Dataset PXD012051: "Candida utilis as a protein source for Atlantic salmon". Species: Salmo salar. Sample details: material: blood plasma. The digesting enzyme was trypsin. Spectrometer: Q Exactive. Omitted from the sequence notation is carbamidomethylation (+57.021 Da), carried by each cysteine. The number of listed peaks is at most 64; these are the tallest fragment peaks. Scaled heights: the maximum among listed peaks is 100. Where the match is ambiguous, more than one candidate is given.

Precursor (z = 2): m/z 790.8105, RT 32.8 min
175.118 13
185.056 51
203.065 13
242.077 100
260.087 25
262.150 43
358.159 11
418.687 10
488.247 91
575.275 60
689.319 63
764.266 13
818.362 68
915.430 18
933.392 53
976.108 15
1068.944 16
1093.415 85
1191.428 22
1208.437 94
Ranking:
1. DSGLDCDENSPESR, very high
Elemental formula: C59H93N19O30S
Calculated monoisotopic mass: 1579.6056 Da
Precursor mass error: +0.5 ppm
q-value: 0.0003
Interpreted peaks: 175.118 is y1; 185.056 is b2-H2O; 203.065 is b2; 242.077 is b3-H2O; 260.087 is b3; 262.150 is y2; 488.247 is y4; 575.275 is y5; 689.319 is y6; 818.362 is y7; 933.392 is y8; 1093.415 is y9; 1191.428 is y10-NH3; 1208.437 is y10